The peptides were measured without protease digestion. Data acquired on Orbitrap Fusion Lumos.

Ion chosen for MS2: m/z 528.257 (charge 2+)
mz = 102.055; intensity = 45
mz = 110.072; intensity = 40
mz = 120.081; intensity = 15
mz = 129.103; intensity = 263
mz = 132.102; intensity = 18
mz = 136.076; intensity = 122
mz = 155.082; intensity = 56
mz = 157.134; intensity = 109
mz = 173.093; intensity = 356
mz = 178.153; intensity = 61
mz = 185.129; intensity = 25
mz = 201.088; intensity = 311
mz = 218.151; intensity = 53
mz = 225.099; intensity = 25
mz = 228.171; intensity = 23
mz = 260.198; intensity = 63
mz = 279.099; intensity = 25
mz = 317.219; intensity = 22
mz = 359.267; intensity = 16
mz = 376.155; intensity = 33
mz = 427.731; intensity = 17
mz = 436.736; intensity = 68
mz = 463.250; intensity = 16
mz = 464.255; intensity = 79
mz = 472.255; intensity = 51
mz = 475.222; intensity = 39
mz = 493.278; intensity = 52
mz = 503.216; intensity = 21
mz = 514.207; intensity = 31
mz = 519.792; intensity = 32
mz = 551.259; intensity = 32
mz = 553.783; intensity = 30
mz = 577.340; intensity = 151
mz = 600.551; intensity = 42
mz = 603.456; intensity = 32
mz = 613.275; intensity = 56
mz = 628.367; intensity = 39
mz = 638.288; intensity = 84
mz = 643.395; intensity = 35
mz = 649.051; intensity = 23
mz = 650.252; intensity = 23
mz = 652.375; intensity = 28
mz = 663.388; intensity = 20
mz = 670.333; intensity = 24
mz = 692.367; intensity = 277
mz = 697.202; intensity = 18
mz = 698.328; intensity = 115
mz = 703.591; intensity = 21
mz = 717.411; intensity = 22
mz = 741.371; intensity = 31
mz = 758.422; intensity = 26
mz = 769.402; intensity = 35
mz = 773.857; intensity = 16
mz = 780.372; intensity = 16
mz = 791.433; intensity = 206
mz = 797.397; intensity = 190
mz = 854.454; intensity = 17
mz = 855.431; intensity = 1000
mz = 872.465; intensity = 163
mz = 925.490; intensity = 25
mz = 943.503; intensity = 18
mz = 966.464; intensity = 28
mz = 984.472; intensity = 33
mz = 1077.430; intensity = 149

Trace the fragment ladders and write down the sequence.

Taking the precursor at m/z 528.257 with its charge of 2+, we get a neutral mass of 1054.499 Da.

With water plus a proton (19.018) as the starting point, the y ladder from the C-terminus reads:
y2 218.151: +199.133 = tentatively A + K, order unknown
y3 317.219: +99.068 = V
y4 464.255: +147.036 = M(+15.99)
y5 577.340: +113.085 = L/I
y6 692.367: +115.027 = D
y7 855.431: +163.064 = Y
y8 984.472: +129.041 = E
Last y ion to whole peptide (MH+): 71.03 = A

b series, read from the N-terminus, beginning at a proton (1.007):
b2 201.088: +200.081 = tentatively A + E, or C + P, order unknown
b? 966.464: +765.376 = an unread stretch
Interval from the last b ion to the full peptide (MH+ less H2O): 71.03 = A

Across the two ladders, b 966.464 to the complement of y 218.151: 128.10 = K

The match is the peptide AEYDLM(ox)VKA. Its calculated mass is 1054.500 Da. These steps cannot tell L from I.

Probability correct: 99%
Assigned peaks: 855.431 y7+; 173.093 a2+; 201.088 b2+; 692.367 y6+; 791.433 y7-CH4SO+; 577.340 y5+; 136.076 immonium Y; 464.255 y4+; 218.151 y2+; 102.055 immonium E; 628.367 y6-CH4SO+; 475.222 b8-NH3++; 984.472 y8+; 376.155 int DLM(ox); 966.464 b8+; 279.099 int YD; 228.171 int VK; 317.219 y3+